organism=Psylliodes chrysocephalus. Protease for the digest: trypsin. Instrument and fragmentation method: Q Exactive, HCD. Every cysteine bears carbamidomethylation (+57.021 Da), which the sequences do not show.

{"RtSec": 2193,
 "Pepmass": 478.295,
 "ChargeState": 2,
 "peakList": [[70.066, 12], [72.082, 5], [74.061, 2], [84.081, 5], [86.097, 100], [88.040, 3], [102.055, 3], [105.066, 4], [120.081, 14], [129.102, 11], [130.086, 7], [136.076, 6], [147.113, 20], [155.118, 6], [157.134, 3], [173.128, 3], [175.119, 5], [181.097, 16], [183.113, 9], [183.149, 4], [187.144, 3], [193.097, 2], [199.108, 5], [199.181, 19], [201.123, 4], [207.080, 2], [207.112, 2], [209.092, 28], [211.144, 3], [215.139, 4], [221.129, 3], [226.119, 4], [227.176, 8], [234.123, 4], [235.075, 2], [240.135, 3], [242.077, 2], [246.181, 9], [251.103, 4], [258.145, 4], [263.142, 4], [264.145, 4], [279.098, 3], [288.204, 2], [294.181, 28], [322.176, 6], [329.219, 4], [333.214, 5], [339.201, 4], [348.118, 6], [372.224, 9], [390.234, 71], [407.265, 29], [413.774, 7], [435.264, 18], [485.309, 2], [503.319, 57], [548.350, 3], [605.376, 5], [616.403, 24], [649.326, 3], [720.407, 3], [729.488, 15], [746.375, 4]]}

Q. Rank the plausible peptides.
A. EPLLIGSVK, probability 99%

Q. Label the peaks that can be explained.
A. 70.066 (immonium P), 72.082 (immonium V), 84.081 (immonium K-NH3), 86.097 (immonium L/I), 102.055 (a1), 129.102 (y1-H2O), 130.086 (y1-NH3), 147.113 (y1), 183.149 (int(PL-CO)), 199.108 (a2), 199.181 (int(LL-CO)), 209.092 (b2-H2O), 211.144 (int(PL)), 227.176 (int(LL)), 240.135 (int(IGS-H2O)), 246.181 (y2), 258.145 (int(IGS)), 322.176 (b3-H2O), 333.214 (y3), 372.224 (y4-H2O), 390.234 (y4), 413.774 (y8(2+)), 435.264 (b4-H2O), 485.309 (y5-H2O), 503.319 (y5), 616.403 (y6), 729.488 (y7)

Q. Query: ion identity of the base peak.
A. mz=86.097; ion=immonium L/I; description=the immonium ion of leucine or isoleucine

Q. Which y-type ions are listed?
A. y1, y2, y3, y4, y5, y6, y7 and y8.